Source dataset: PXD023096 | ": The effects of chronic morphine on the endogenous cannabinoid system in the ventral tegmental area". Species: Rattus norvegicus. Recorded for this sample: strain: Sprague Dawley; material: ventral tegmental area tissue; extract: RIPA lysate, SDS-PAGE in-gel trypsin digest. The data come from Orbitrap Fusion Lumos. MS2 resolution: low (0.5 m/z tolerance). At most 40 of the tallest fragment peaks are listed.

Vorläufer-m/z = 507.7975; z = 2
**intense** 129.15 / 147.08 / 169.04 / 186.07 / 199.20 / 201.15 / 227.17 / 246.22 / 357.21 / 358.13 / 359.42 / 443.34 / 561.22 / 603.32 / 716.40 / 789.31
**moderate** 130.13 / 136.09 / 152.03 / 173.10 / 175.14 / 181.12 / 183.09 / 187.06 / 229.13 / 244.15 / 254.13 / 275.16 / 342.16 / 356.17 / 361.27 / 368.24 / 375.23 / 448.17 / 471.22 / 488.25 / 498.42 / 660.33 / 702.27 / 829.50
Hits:
- (ac)-QKIIDEVK | favoured
- QK(ac)IIDEVK | outside chance
Too few site-determining ions to place the modification firmly.
Fragment ions (top candidate):
  129.15 y1-H2O
  147.08 y1
  229.13 y2-NH3
  246.22 y2
  357.21 y3-H2O
  375.23 y3
  603.32 y5
  716.40 y6